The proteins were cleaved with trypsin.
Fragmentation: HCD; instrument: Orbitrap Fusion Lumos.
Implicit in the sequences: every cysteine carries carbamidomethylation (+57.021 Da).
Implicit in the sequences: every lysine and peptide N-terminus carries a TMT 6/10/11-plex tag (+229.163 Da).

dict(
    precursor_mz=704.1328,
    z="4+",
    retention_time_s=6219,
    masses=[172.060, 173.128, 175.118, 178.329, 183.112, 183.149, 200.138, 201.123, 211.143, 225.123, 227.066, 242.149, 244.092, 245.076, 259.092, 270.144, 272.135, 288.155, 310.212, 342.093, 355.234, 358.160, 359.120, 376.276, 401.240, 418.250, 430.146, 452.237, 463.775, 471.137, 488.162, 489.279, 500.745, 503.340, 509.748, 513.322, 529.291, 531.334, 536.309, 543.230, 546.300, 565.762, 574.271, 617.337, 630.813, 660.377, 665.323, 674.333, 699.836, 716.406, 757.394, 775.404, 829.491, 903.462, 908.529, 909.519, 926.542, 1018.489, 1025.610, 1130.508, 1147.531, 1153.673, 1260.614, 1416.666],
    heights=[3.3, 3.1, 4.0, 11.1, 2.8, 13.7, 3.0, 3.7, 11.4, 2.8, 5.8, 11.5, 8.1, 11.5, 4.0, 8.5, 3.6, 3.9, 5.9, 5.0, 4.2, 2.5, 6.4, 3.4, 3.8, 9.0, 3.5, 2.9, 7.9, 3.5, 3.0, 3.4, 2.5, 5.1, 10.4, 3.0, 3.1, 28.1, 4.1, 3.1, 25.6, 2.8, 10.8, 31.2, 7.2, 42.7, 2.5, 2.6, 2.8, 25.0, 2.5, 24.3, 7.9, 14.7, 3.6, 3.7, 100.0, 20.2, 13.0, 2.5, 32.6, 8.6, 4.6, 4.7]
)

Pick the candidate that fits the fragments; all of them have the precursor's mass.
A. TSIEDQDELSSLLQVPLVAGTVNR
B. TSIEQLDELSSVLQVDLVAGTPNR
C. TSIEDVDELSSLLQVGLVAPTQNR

Selected: A, TSIEDQDELSSLLQVPLVAGTVNR.

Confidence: 99%
Peak annotations: int SI-CO at 173.128; y_1 at 175.118; int SI-H2O at 183.112; int PL-CO at 183.149; int SI at 201.123; int PL at 211.143; int ED-H2O at 227.066; int LQ at 242.149; int DQ at 244.092; int ED at 245.076; int LSS-H2O at 270.144; y_2-NH3 at 272.135; int LSS at 288.155; int VPL at 310.212; int LLQ at 355.234; int IED at 358.160; int DQD at 359.120; int LSSL at 401.240; b_2 at 418.250; y_9++ at 463.775; int EDQD at 488.162; y_4 at 489.279; a_3 at 503.340; b_3-H2O at 513.322; b_3 at 531.334; y_5 at 546.300; y_6 at 617.337; b_4 at 660.377; y_7 at 716.406; b_5-H2O at 757.394; b_5 at 775.404; y_8 at 829.491; b_6 at 903.462; y_9-H2O at 908.529; y_9-NH3 at 909.519; y_9 at 926.542; b_7 at 1018.489; y_10 at 1025.610; b_8-NH3 at 1130.508; b_8 at 1147.531; y_11 at 1153.673; b_9 at 1260.614; b_11-H2O at 1416.666